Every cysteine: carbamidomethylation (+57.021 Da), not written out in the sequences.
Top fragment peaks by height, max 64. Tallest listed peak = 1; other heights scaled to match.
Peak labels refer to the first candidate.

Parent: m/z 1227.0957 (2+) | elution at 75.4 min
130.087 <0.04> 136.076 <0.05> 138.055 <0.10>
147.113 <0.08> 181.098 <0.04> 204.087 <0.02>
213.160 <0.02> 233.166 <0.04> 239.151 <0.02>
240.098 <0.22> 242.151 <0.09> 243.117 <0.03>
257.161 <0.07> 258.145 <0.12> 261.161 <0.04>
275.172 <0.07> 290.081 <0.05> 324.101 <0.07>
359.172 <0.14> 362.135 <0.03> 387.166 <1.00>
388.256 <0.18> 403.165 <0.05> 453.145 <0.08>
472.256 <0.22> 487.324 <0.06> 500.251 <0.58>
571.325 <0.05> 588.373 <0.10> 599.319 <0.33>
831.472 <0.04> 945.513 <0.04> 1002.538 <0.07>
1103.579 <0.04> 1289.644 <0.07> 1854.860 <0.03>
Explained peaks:
147.113 y1 +K
275.172 y2 +Q
388.256 y3 +L
487.324 y4 +V
588.373 y5 +T
831.472 y7 +GW
945.513 y8 +N
1002.538 y9 +G
1103.579 y10 +T
1289.644 y12 +DA
1854.860 y16
240.098 b2 +(-17.03)-QQ
387.166 b3 +F
500.251 b4 +L
599.319 b5 +V
130.087 y1-NH3
257.161 y2-H2O
258.145 y2-NH3
359.172 a3
472.256 a4
571.325 a5
213.160 LV internal
233.166 FL-CO internal
242.151 LQ internal
261.161 FL internal
290.081 CE internal
324.101 YC internal
403.165 CEI internal
453.145 YCE internal
136.076 imm Y
Matches:
1) (-17.03)-QQFLVYCEIDATGNGWTVLQK [almost certain, 99%]
PTMs: cyclisation to pyroglutamate on the N-terminus; Molecular formula: C111H165N27O34S; Calculated monoisotopic mass: 2452.1733 Da; Share of listed intensity explained: 94%; Backbone bonds with an ion: 14 of 20; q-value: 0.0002; Protein match: Fibrinogen gamma chain (FGG, F6W2Y1); Location: 209-229

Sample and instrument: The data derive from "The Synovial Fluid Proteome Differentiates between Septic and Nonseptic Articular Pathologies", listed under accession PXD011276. Sample: Equus caballus. Sample details: material: synovial fluid; health: osteoarthritis; extract: ProteoMiner low-abundance protein enrichment, on-bead tryptic digest. Protease for the digest: trypsin. Note that the instrument was Q Exactive.